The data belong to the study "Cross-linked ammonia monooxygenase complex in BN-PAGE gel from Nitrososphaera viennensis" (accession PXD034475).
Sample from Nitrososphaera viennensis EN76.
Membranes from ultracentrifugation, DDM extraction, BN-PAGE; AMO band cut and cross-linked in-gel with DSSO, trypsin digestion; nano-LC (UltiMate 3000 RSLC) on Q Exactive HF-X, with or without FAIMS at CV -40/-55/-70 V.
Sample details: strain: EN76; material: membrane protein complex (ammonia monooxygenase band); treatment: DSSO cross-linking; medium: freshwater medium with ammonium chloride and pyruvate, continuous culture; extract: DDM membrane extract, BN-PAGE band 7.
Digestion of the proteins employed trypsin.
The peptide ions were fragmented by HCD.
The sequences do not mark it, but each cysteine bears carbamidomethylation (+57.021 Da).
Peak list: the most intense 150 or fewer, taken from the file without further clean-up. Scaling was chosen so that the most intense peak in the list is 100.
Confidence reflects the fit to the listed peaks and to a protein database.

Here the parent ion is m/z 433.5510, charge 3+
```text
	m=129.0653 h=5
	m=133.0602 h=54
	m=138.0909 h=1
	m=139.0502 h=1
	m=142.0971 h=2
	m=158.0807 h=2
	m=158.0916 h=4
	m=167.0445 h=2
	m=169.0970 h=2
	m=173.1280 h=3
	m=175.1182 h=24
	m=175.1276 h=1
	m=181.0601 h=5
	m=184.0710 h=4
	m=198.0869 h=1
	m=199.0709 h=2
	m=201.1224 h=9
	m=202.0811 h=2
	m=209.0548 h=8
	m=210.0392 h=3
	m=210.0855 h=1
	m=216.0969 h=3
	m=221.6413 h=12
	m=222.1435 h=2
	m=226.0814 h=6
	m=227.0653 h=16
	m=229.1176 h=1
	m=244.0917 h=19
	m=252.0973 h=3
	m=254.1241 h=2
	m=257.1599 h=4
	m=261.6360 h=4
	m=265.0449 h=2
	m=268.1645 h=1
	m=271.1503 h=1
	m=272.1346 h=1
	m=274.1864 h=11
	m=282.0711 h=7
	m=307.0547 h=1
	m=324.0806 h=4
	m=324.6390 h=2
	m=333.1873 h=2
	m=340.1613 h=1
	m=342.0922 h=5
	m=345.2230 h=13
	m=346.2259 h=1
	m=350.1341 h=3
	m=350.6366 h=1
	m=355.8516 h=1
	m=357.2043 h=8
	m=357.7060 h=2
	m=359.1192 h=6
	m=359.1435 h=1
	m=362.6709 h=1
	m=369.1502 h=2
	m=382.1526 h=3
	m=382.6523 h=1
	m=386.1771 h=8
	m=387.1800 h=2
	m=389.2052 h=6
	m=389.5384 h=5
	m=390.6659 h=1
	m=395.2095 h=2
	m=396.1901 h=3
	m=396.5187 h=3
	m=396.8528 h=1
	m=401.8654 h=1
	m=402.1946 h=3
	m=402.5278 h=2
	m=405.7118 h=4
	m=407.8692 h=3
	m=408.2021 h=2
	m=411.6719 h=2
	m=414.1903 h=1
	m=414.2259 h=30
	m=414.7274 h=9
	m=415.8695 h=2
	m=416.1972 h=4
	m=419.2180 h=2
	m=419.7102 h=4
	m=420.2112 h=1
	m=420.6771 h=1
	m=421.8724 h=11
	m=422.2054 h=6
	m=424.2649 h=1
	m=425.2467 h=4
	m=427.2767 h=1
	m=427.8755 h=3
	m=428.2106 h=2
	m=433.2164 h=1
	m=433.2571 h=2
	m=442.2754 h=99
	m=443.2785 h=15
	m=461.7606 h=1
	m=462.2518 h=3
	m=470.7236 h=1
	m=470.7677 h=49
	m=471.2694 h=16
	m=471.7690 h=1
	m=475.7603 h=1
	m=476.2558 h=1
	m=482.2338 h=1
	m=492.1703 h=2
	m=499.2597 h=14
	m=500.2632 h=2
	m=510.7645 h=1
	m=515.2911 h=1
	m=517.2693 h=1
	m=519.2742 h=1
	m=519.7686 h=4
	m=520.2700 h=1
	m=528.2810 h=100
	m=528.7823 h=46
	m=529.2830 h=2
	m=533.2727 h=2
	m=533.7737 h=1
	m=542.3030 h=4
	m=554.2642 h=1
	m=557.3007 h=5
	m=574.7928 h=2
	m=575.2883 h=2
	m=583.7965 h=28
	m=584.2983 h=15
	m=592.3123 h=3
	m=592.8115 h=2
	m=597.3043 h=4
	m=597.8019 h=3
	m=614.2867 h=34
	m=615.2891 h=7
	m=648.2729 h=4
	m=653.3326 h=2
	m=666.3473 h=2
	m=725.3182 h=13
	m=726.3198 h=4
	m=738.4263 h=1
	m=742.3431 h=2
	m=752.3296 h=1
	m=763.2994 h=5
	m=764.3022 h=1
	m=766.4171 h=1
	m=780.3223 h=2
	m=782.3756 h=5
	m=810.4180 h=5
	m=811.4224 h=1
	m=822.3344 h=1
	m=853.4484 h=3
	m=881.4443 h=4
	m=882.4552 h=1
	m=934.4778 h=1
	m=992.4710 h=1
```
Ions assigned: {"175.1182": "y1", "274.1864": "y2", "345.2230": "y3", "442.2754": "y4", "221.6413": "y4^2+", "557.3007": "y5", "357.2043": "y6^2+", "414.2259": "y7^2+", "470.7677": "y8^2+", "528.2810": "y9^2+", "592.3123": "y10^2+", "395.2095": "y10^3+", "244.0917": "b2", "359.1192": "b3", "742.3431": "b6", "158.0916": "y1-NH3", "257.1599": "y2-NH3", "424.2649": "y4-H2O", "425.2467": "y4-NH3", "810.4180": "y7-NH3", "405.7118": "y7-NH3^2+", "461.7606": "y8-H2O^2+", "462.2518": "y8-NH3^2+", "519.2742": "y9-H2O^2+", "519.7686": "y9-NH3^2+", "583.7965": "y10-NH3^2+", "226.0814": "b2-H2O", "227.0653": "b2-NH3", "342.0922": "b3-NH3", "725.3182": "b6-NH3", "362.6709": "b6-H2O^2+", "420.6771": "b7-NH3^2+", "216.0969": "a2", "427.8755": "prec-NH3^3+", "169.0970": "int(PA)", "201.1224": "int(DL-CO)", "229.1176": "int(DL)", "268.1645": "int(PAV)", "271.1503": "int(NR)", "272.1346": "int(RD)", "386.1771": "int(NRD)", "499.2597": "int(DLNR)", "222.1435": "y4^2+ 13C", "346.2259": "y3 13C", "357.7060": "y6^2+ 13C", "387.1800": "int(NRD) 13C", "414.7274": "y7^2+ 13C", "428.2106": "prec-NH3^3+ 13C", "443.2785": "y4 13C", "471.2694": "y8^2+ 13C", "471.7690": "y8^2+ 13C2", "500.2632": "int(DLNR) 13C", "520.2700": "y9-NH3^2+ 13C", "528.7823": "y9^2+ 13C", "529.2830": "y9^2+ 13C2", "584.2983": "y10-NH3^2+ 13C", "592.8115": "y10^2+ 13C", "726.3198": "b6-NH3 13C", "811.4224": "y7-NH3 13C"}
Call: DQDLNRDPAVR
Conf.: confident
Modified residues: none; Chemical formula: C52H87N19O20; Calculated mass: 1297.6375 Da; Matched intensity: 68%; Bonds covered: 10 of 10; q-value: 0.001; Source protein: Uncharacterized protein (NVIE_016740, A0A060HS03); Organism: Nitrososphaera viennensis; Termini: one end was not made by the enzyme; Order not fixed by the main ion series: none